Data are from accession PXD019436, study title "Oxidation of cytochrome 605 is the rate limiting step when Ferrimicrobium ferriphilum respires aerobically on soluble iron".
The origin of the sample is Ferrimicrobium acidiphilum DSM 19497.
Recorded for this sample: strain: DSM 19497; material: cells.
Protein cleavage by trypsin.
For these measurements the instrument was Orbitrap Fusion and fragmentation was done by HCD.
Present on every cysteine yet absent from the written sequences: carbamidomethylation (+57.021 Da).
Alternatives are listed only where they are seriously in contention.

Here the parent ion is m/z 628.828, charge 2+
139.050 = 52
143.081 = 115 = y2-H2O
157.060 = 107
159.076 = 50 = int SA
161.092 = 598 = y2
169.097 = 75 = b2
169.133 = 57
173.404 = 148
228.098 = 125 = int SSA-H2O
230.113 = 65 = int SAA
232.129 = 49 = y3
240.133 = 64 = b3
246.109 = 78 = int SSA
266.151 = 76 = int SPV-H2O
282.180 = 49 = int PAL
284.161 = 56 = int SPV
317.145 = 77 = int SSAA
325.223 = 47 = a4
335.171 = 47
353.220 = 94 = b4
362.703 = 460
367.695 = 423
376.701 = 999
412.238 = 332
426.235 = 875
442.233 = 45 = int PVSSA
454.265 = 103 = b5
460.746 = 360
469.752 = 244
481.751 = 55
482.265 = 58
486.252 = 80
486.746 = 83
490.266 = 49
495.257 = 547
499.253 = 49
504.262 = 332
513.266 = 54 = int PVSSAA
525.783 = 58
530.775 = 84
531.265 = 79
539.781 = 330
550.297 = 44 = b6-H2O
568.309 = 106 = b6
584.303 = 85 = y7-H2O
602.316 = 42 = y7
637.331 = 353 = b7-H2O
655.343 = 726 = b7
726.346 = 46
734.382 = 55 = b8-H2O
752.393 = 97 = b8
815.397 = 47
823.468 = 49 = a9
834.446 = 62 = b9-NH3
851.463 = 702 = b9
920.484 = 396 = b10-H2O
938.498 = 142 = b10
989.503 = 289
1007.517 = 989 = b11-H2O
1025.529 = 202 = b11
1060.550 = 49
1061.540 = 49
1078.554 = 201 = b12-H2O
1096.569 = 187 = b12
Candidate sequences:
#1 APALTNSPVSSAAA 95%
Modifications: none
Chemical formula: C53H89N15O20
Theoretical neutral mass: 1255.6408 Da
Explained intensity: 49%
Bond coverage: 11 of 13
Taxon: Ferrimicrobium acidiphilum
Specificity: one end was not made by the enzyme